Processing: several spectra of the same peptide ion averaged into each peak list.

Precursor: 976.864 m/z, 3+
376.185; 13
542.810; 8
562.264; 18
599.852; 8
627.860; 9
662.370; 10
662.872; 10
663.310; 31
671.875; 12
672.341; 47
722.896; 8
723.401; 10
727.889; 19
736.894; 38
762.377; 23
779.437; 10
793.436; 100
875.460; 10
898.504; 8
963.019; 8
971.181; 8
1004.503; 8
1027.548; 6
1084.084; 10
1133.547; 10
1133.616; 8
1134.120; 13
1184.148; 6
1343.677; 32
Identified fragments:
y3 +SNR: 376.19
y4 +W: 562.26
y5 +T: 663.31
y6 +V: 762.38
y7 +I: 875.46
y8 +E: 1004.50
y9 +E: 1133.55
y11 +PI: 1343.68
y11²⁺: 672.34
b10²⁺: 542.81
b12²⁺ +LG: 627.86
b14²⁺ +SM: 736.89
b15²⁺ +L: 793.44
b17²⁺ +PI: 898.50
b18²⁺ +E: 963.02
b19²⁺ +E: 1027.55
b20²⁺ +I: 1084.08
b21²⁺ +V: 1133.62
b22²⁺ +T: 1184.15
b13-H2O²⁺: 662.37
b14-H2O²⁺: 727.89
prec-NH3³⁺: 971.18
b13-H2O²⁺ iso1: 662.87
b21²⁺ iso1: 1134.12
Leading candidate: IVVVHHVSNVLGSMLPIEEIVTWSNR
Certainty: 0.90
Modified residues: none
Molecular formula: C132H214N36O37S
Calculated monoisotopic mass: 2927.5691 Da
Intensity explained: 90%
Backbone bonds with an ion: 11 of 25

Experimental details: The specimen is from Zea mays. Precursors were fragmented using CID.